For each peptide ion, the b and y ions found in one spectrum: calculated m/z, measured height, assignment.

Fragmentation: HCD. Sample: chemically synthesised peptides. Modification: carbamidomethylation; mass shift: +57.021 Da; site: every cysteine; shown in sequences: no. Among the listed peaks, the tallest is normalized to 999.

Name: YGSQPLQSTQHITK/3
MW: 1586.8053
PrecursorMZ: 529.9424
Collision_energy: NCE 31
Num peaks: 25
147.113 111 y1
221.092 429 b2
248.160 232 y2
249.655 11 y4++
308.124 116 b3
361.245 92 y3
364.208 24 y6++
407.725 48 y7++
436.183 254 b4
471.754 60 y8++
498.303 160 y4
528.296 82 y9++
533.235 133 b5
576.822 999 y10++
626.362 81 y5
640.852 20 y11++
646.320 56 b6
684.367 35 y12++
712.878 129 y13++
727.410 138 y6
774.378 16 b7
814.442 496 y7
942.500 303 y8
1055.584 86 y9
1152.637 278 y10

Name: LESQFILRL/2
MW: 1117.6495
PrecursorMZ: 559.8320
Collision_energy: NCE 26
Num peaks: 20
132.102 10 y1
243.134 489 b2
288.203 111 y2
330.166 60 b3
331.223 5 y5++
395.253 10 y6++
401.287 144 y3
438.769 68 y7++
458.225 32 b4
494.285 74 b8++
503.290 22 y8++
514.371 181 y4
605.293 48 b5
661.440 399 y5
718.377 22 b6
789.498 131 y6
831.461 11 b7
876.530 999 y7
987.562 42 b8
1005.573 151 y8

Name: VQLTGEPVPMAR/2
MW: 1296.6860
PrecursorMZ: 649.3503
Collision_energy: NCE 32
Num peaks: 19
175.119 95 y1
228.134 999 b2
246.156 22 y2
335.689 21 y6++
341.218 141 b3
377.197 9 y3
442.266 39 b4
474.249 281 y4
499.287 19 b5
535.787 8 y10++
573.318 24 y5
628.330 29 b6
670.370 942 y6
799.413 100 y7
856.435 461 y8
957.482 655 y9
1052.544 46 b10
1070.566 761 y10
1198.625 10 y11

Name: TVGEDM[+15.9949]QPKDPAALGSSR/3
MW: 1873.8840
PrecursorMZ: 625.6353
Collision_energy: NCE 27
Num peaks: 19
175.119 20 y1
201.123 250 b2
258.145 22 b3
379.711 19 y8++
387.187 10 b4
406.204 55 y4
519.289 38 y5
549.799 19 y11++
590.326 43 y6
678.809 24 b13++
687.346 65 y13++
735.351 15 b14++
744.859 57 y14++
758.416 70 y8
807.377 23 b16++
809.380 53 y15++
837.891 999 y16++
887.425 44 y17++
1098.590 34 y11

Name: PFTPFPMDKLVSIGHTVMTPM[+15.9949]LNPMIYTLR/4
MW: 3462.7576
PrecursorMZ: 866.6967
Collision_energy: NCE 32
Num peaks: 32
175.119 122 y1
245.128 257 b2
288.203 30 y2
346.176 282 b3
389.251 46 y3
447.249 265 y7++
504.271 21 y8++
552.314 197 y4
587.802 20 b10++
590.297 77 b5
590.308 77 b16+++
623.331 31 b17+++
665.398 269 y5
682.857 70 y11++
687.350 21 b6
700.693 43 b19+++
733.044 38 b20+++
733.381 70 y12++
796.439 146 y6
834.434 42 b15++
844.456 46 y22+++
884.958 57 b16++
893.491 999 y7
926.479 46 y24+++
934.492 61 b17++
1000.013 95 b18++
1007.534 196 y8
1050.536 169 b19++
1120.618 89 y9
1172.581 99 b21++
1273.665 113 b11
1286.144 47 b23++

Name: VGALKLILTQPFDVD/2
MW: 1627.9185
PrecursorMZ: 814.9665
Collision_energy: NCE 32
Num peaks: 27
134.045 11 y1
157.097 80 b2
228.134 182 b3
233.113 166 y2
341.218 165 b4
348.140 46 y3
348.244 4 b7++
404.786 15 b8++
455.310 44 b9++
469.313 137 b5
495.209 43 y4
519.340 43 b10++
567.866 41 b11++
582.397 461 b6
592.261 999 y5
695.481 578 b7
698.914 9 b13++
720.320 43 y6
748.448 5 b14++
808.565 415 b8
821.368 8 y7
909.613 221 b9
934.452 14 y8
1037.672 538 b10
1281.793 17 b12
1288.715 12 y11
1396.820 53 b13

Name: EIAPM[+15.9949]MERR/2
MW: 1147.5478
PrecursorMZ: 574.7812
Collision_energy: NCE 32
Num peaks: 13
175.119 815 y1
243.134 913 b2
296.155 160 y4++
314.171 181 b3
331.220 999 y2
418.199 710 y6++
453.718 467 y7++
460.263 110 y3
510.260 510 y8++
818.342 614 b7
835.391 290 y6
906.428 147 y7
974.443 213 b8